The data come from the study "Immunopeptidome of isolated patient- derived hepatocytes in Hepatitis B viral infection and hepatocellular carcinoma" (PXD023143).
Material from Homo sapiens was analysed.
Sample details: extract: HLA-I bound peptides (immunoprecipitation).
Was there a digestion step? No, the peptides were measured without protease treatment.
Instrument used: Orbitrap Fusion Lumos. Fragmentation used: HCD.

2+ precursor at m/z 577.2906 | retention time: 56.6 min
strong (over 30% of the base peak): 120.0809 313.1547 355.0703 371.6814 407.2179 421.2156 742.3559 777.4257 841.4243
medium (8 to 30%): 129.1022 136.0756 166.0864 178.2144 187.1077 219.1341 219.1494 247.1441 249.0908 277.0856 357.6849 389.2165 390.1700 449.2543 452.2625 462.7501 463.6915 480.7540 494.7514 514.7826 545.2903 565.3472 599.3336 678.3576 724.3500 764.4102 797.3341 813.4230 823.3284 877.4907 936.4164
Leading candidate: M[Oxidation]EIKSHVFF
Reliability: confident
PTMs: oxidation on M1
Molecular formula: C54H80N12O14S
Theoretical neutral mass: 1152.5638 Da
Intensity explained: 59%
Bonds covered: 5 of 8
Taxon: Homo sapiens
Neutral mass: 1152.567 Da
Ions assigned: imm. F 120.08, y1 166.09, int VF-CO 219.15, int VF 247.14, a2 249.09, b2 277.09, y2 313.15, b6²⁺ 371.68, b3 390.17, b7²⁺ 421.22, int KSHV 452.26, b8²⁺ 494.75, precursor-CH4SO²⁺ 545.29, b6-CH4SO 678.36, b6-H2O 724.35, b6 742.36, y6 764.41, b7-CH4SO 777.43, b7 841.42, y7 877.49